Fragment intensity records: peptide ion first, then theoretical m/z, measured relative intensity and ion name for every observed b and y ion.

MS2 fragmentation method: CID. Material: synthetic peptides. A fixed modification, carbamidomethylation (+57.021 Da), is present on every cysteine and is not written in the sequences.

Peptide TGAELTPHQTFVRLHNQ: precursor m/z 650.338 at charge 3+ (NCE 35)
230.114	5	b3
256.135	1	y4 2+
261.119	3	y2
334.185	1	y5 2+
359.156	9	b4
398.178	2	y3
404.203	1	b8 2+
457.254	1	y7 2+
468.233	1	b9 2+
472.240	10	b5
507.778	1	y8 2+
511.262	2	y4
518.757	1	b10 2+
571.807	5	y9 2+
573.288	11	b6
592.291	10	b11 2+
640.336	8	y10 2+
641.825	2	b12 2+
667.363	3	y5
670.341	1	b7
688.863	63	y11 2+
719.875	2	b13 2+
739.387	100	y12 2+
766.432	4	y6
776.418	2	b14 2+
795.929	97	y13 2+
807.400	2	b8
844.947	15	b15 2+
860.450	59	y14 2+
895.968	32	y15 2+
901.968	20	b16 2+
913.500	2	y7
924.479	12	y16 2+
935.458	1	b9
1014.548	4	y8
1036.506	1	b10
1142.607	2	y9
1183.574	1	b11
1279.665	1	y10
1282.643	1	b12
1376.718	1	y11
1438.744	1	b13
1477.766	1	y12
1551.828	1	b14

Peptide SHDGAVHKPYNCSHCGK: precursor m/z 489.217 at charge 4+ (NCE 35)
147.113	1	y1
199.077	1	b4 2+
204.134	1	y2
225.098	23	b2
235.442	1	b7 3+
250.100	1	y6 3+
251.116	2	y4 2+
278.140	1	b8 3+
284.130	1	b6 2+
288.115	1	y7 3+
294.632	1	y5 2+
340.125	4	b3
342.469	1	y8 3+
352.659	8	b7 2+
364.165	10	y3
374.647	8	y6 2+
374.820	8	y9 3+
402.860	2	b11 3+
416.707	21	b8 2+
417.518	19	y10 3+
431.668	4	y7 2+
456.203	3	b12 3+
463.205	24	y11 3+
465.233	2	b9 2+
468.184	45	b5
485.214	1	b13 3+
496.227	1	y12 3+
501.224	7	y4
513.200	3	y8 2+
519.906	2	y13 3+
530.900	12	b14 3+
538.914	23	y14 3+
546.765	3	b10 2+
561.726	100	y9 2+
567.252	10	b6
577.256	75	y15 3+
584.244	3	b15 3+
588.256	9	y5
603.251	16	b16 3+
603.786	16	b11 2+
622.942	3	y16 3+
625.774	19	y10 2+
683.802	3	b12 2+
694.303	13	y11 2+
704.311	9	b7
727.318	1	b13 2+
743.838	4	y12 2+
748.286	3	y6
779.356	1	y13 2+
795.847	1	b14 2+
807.867	1	y14 2+
832.406	1	b8
862.329	4	y7
865.380	1	y15 2+
875.862	1	b15 2+
904.373	1	b16 2+
929.459	1	b9
1025.393	1	y8
1122.446	2	y9

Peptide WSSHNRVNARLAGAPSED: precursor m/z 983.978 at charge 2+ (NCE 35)
350.119	1	y3
361.151	1	b3
447.172	11	y4
458.230	1	y9 2+
498.210	2	b4
518.209	1	y5
526.755	1	b9 2+
575.231	1	y6
600.304	1	y12 2+
604.805	7	b10 2+
612.253	2	b5
646.268	1	y7
661.347	1	b11 2+
678.355	1	y13 2+
696.866	5	b12 2+
725.377	7	b13 2+
735.376	6	y14 2+
759.352	2	y8
760.895	16	b14 2+
768.354	6	b6
803.906	9	y15 2+
809.422	1	b15 2+
847.422	12	y16 2+
852.938	8	b16 2+
867.422	5	b7
890.938	2	y17 2+
915.453	5	y9
917.459	100	b17 2+
986.490	1	y10
1052.502	2	b9
1100.533	6	y11
1199.601	10	y12
1208.603	3	b10
1321.687	1	b11
1355.703	1	y13
1392.724	1	b12
1469.745	1	y14
1520.783	1	b14
1606.804	1	y15
1617.836	1	b15

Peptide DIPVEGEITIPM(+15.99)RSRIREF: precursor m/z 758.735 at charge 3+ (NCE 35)
226.119	1	y3 2+
229.118	1	b2
295.129	1	y2
326.171	8	b3
360.711	1	y5 2+
404.227	1	y6 2+
425.239	1	b4
451.230	1	y3
482.278	1	y7 2+
554.282	3	b5
555.795	1	y8 2+
564.314	3	y4
604.322	6	y9 2+
611.304	2	b6
711.388	9	y11 2+
734.379	2	b13 2+
740.346	5	b7
767.930	10	y12 2+
807.447	2	y6
832.451	3	y13 2+
853.430	5	b8
855.946	3	b15 2+
860.962	43	y14 2+
912.488	1	b16 2+
925.483	37	y15 2+
954.478	1	b9
963.548	1	y7
975.017	19	y16 2+
990.538	1	b17 2+
1023.544	100	y17 2+
1067.562	1	b10
1110.584	1	y8
1164.615	1	b11
1207.636	1	y9
1311.650	1	b12
1467.751	1	b13
1554.783	1	b14